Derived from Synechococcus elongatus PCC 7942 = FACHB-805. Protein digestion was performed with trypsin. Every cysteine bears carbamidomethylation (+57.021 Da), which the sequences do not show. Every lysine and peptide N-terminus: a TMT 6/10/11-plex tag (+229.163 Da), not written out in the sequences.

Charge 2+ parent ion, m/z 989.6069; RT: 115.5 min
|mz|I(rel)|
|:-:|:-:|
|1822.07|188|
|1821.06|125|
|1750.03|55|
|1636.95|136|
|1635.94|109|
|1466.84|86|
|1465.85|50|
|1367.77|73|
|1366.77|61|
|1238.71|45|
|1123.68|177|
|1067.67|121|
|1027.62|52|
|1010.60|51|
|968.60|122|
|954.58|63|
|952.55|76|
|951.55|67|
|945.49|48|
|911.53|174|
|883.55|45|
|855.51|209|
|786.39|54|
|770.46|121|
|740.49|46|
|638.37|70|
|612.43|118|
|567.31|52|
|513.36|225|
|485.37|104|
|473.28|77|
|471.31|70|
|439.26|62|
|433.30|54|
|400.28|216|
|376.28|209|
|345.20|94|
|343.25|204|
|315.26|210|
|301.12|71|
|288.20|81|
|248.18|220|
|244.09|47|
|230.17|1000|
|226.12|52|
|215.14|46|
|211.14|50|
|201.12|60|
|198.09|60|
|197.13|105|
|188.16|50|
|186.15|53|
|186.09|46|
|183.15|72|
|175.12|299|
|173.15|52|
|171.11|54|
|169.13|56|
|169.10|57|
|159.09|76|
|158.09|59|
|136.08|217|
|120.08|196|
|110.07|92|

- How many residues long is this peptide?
  Peptide length = 16 residues.

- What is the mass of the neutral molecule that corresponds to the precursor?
  1977.199 Da, i.e. (m/z − 1.00728) × 2.

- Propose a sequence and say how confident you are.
  IGLVQDLVPVLEQVAR (90%)

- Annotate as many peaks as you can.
  175.12  y1
473.28  y4
911.53  y8
1010.60  y9
1123.68  y10
1238.71  y11
1366.77  y12
1465.85  y13
1635.94  y15
343.25  b1
400.28  b2
513.36  b3
612.43  b4
740.49  b5
855.51  b6
968.60  b7
1067.67  b8
158.09  y1-NH3
315.26  a1
485.37  a3
439.26  internal PVLE
567.31  internal PVLEQ
230.17  whole tag
1367.77  y12 13C
1466.84  y13 13C
1636.95  y15 13C

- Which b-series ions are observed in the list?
  b1, b2, b3, b4, b5, b6, b7 and b8.

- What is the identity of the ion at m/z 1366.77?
  m/z 1366.77 is due to y12, that is, the last 12 residues (QDLVPVLEQVAR), charge 1+.